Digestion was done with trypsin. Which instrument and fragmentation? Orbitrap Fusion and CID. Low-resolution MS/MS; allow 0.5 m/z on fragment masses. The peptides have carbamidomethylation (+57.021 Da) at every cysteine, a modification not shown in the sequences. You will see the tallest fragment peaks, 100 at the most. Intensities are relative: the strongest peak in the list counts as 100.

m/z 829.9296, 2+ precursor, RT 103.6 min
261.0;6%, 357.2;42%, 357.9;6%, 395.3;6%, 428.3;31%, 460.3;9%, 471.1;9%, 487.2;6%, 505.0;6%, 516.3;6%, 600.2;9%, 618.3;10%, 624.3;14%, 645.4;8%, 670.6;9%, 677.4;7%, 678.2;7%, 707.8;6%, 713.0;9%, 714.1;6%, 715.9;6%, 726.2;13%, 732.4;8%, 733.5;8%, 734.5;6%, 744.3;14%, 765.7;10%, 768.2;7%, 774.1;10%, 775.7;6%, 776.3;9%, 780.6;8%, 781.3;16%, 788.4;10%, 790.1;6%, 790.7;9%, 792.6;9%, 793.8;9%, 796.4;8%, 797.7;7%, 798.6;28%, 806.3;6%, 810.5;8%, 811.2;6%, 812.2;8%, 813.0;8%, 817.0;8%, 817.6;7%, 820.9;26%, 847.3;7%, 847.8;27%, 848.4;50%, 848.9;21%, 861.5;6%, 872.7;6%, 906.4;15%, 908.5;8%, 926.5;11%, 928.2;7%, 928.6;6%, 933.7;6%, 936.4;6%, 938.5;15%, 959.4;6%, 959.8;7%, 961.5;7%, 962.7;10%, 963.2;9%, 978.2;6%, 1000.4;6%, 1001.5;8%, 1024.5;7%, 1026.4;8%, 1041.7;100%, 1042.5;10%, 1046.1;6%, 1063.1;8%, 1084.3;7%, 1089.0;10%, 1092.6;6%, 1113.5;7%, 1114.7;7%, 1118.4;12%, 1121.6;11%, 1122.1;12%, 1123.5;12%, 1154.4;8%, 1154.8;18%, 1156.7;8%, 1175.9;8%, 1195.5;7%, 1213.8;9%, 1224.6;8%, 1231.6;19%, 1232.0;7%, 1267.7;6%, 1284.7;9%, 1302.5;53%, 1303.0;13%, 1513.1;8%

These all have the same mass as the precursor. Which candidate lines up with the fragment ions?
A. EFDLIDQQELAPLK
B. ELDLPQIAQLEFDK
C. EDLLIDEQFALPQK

The peptide is EFDLIDQQELAPLK (A). The b and y ion matches total 17 for A, 6 for B and 5 for C.

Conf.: secure
Fragment annotation:
357.2 y3
428.3 y4
487.2 b4-H2O
505.0 b4
600.2 b5-H2O
618.3 b5
670.6 y6
765.7 y13²⁺
780.6 y7-H2O
798.6 y7
820.9 precursor-H2O²⁺
861.5 b7
908.5 y8-H2O
926.5 y8
961.5 a8
1024.5 y9-NH3
1041.7 y9
1042.5 y9 M+1
1118.4 b9
1154.8 y10
1231.6 b10
1267.7 y11
1284.7 b11-H2O
1302.5 b11